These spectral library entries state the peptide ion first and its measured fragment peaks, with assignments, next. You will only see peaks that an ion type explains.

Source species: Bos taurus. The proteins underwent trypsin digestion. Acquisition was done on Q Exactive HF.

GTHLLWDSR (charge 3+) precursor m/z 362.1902
86.097	999	immonium L/I
110.071	180	immonium H
159.092	482	immonium W
175.119	266	y_1
251.150	153	int. HL
262.151	625	y_2
273.618	172	y_4-NH3^2+
296.135	247	b_3
352.196	67	int. THL
377.176	508	y_3
381.225	108	a_4
391.206	71	b_4-H2O
409.218	211	b_4
522.300	76	b_5
563.254	107	y_4
Probability correct: 99%

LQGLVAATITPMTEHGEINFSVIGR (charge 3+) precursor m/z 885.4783
185.165	174	int. LV-CO
187.144	178	int. TI-CO
197.128	190	int. TI-H2O
213.159	249	int. LV
215.139	167	int. TI
225.124	191	b_2-NH3
232.140	161	y_2
242.150	723	b_2
270.181	257	int. GLV
299.171	974	b_3
341.216	114	int. GLVA
384.259	300	a_4
395.229	118	b_4-NH3
412.255	342	b_4
792.445	158	y_7
795.394	125	y_14^2+
843.919	999	y_15^2+
894.434	422	y_16^2+
905.507	168	y_8
950.971	116	y_17^2+
1001.508	412	y_18^2+
1037.030	444	y_19^2+
1063.529	155	y_20-H2O^2+
1072.537	549	y_20^2+
1073.046	851	y_20^2+ isotope
1091.577	364	y_10
1122.075	389	y_21^2+
1198.630	142	y_23-NH3^2+
1207.138	197	y_23^2+
1207.633	326	y_23^2+ isotope
1228.639	345	y_11
1357.677	180	y_12
1686.812	753	y_15
1787.861	346	y_16
Probability correct: 90%